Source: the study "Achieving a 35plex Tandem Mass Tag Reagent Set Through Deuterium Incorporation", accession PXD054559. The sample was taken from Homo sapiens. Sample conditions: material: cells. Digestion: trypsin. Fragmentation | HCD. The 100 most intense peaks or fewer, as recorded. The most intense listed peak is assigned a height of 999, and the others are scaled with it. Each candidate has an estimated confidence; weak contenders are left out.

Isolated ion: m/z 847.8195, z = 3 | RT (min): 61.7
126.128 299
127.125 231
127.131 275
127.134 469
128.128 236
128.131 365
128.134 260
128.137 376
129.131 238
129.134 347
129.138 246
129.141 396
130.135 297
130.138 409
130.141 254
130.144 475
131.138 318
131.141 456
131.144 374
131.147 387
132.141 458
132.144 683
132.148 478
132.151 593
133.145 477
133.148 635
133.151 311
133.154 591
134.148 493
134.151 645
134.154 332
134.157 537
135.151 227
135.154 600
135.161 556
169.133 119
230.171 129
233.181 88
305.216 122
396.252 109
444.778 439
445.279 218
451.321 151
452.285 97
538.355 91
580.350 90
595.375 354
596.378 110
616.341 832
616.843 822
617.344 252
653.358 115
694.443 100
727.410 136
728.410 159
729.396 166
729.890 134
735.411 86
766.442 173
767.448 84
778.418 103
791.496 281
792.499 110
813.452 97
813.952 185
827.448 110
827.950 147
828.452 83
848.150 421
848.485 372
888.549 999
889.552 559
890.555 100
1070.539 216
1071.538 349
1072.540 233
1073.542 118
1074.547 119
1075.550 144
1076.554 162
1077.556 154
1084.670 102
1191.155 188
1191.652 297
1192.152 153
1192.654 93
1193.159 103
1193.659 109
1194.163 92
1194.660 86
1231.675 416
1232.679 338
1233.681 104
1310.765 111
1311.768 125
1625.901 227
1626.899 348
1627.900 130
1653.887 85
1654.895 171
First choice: [+304.2071]-FNSLPRPDPEPVPPVGSK[+304.2071]
Estimated confidence: very strong
Modifications: a TMTpro tag on the N-terminus and a TMTpro tag on K18; Formula: C104[13C]14H187N25[15N]4O32; Precursor mass error: +4.7 ppm; Bonds covered: 11 of 17; Protein: Pleckstrin homology domain-containing family G member 3 (PLEKHG3, A1L390); Location: 757-774; Taxon: Homo sapiens; Measured neutral mass: 2540.437 Da
Peak annotations: [(888.549, "y6"), (616.341, "b8 2+"), (616.843, "b8 2+ 13C"), (132.144, "tag reporter"), (134.151, "tag reporter"), (133.148, "tag reporter"), (135.154, "tag reporter"), (132.151, "tag reporter"), (133.154, "tag reporter"), (889.552, "y6 13C"), (135.161, "tag reporter"), (134.157, "tag reporter"), (134.148, "tag reporter"), (132.148, "tag reporter"), (133.145, "tag reporter"), (130.144, "tag reporter"), (127.134, "tag reporter"), (132.141, "tag reporter"), (131.141, "tag reporter"), (444.778, "y6 2+"), (1231.675, "b8"), (130.138, "tag reporter"), (129.141, "tag reporter"), (131.147, "tag reporter"), (128.137, "tag reporter"), (131.144, "tag reporter"), (128.131, "tag reporter"), (595.375, "y3"), (1626.899, "a12 13C"), (129.134, "tag reporter"), (1232.679, "b8 13C"), (134.154, "tag reporter"), (131.138, "tag reporter"), (133.151, "tag reporter"), (126.128, "tag reporter"), (130.135, "tag reporter"), (791.496, "y5"), (127.131, "tag reporter"), (128.134, "tag reporter"), (130.141, "tag reporter"), (617.344, "b8 2+ 13C2"), (129.138, "tag reporter"), (129.131, "tag reporter"), (128.128, "tag reporter"), (127.125, "tag reporter"), (1625.901, "a12"), (135.151, "tag reporter"), (445.279, "y6 2+ 13C"), (766.442, "b4"), (729.396, "b10 2+"), (451.321, "y1"), (827.950, "b12 2+ 13C"), (1627.900, "a12 13C2"), (1311.768, "y10 13C"), (305.216, "whole tag"), (653.358, "b3"), (1310.765, "y10"), (596.378, "y3 13C"), (827.448, "b12 2+"), (792.499, "y5 13C"), (396.252, "y5 2+"), (1233.681, "b8 13C2"), (1084.670, "y8"), (890.555, "y6 13C2"), (694.443, "y4"), (452.285, "b1"), (538.355, "y2"), (1653.887, "b12"), (767.448, "b4 13C"), (828.452, "b12 2+ 13C2")]